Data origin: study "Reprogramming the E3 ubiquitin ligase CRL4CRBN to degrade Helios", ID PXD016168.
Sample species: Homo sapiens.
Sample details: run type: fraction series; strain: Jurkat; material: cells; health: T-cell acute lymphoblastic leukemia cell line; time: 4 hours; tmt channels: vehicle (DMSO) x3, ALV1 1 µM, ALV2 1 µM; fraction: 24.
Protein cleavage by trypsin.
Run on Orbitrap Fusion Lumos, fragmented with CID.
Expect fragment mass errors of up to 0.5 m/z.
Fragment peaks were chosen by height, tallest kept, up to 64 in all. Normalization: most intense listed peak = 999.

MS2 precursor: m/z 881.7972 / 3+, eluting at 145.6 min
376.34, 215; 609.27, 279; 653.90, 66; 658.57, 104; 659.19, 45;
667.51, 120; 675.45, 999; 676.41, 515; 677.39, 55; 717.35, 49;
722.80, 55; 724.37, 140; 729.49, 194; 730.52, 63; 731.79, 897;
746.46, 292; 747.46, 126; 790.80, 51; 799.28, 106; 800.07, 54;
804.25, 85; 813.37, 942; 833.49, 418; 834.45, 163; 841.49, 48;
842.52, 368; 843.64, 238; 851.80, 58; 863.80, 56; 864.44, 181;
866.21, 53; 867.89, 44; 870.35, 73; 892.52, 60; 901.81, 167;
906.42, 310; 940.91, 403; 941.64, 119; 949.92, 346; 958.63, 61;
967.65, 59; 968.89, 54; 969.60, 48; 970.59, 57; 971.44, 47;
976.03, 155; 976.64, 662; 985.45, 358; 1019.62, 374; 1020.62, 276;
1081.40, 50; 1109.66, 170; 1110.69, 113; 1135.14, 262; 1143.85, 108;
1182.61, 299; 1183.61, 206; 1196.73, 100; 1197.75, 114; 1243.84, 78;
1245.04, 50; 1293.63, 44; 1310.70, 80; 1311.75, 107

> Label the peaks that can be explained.
376.34  y1
658.57  b10-H2O++
667.51  b10++
675.45  y4
676.41  y4 isotope
724.37  y10++
729.49  b4
730.52  b4 isotope
731.79  b11++
746.46  y5
747.46  y5 isotope
813.37  b12++
833.49  y6
834.45  y6 isotope
842.52  b5
843.64  b5 isotope
892.52  y14-H2O++
901.81  y14++
906.42  b13++
949.92  b14++
976.03  b15-H2O++
985.45  b15++
1019.62  y7
1020.62  y7 isotope
1109.66  b8
1110.69  b8 isotope
1182.61  y8
1183.61  y8 isotope
1196.73  b9
1293.63  y9-NH3
1310.70  y9

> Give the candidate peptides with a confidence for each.
(+229.16)-ELQELPGLSHQYWSAPSDK(+229.16) (0.99)